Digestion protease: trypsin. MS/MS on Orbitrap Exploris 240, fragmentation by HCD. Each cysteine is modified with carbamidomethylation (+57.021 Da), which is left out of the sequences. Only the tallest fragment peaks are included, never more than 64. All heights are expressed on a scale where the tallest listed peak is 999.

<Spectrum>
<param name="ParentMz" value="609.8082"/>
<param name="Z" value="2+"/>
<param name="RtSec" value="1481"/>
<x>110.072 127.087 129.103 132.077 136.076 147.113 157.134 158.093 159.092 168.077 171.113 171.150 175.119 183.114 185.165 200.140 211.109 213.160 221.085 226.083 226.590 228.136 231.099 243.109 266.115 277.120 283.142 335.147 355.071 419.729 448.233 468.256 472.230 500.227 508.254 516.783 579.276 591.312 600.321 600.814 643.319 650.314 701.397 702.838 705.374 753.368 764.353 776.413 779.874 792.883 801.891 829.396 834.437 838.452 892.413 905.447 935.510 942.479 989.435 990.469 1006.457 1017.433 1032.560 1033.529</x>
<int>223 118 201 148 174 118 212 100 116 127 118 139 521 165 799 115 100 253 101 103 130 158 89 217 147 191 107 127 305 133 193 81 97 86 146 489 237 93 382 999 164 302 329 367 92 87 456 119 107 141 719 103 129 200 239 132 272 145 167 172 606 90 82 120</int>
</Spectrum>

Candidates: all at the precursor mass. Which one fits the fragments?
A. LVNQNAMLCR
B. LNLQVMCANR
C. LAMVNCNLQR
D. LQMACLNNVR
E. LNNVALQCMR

The peptide is LVNQNAMLCR (A).

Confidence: 99%
Assigned peaks: a2 = 185.165 | y8 = 1006.457 | y1 = 175.119 | y6 = 764.353 | y5 = 650.314 | b2 = 213.160 | y7 = 892.413 | y4 = 579.276 | y3 = 448.233 | y8-NH3 = 989.435 | y2 = 335.147 | y1-NH3 = 158.093 | b7-H2O = 753.368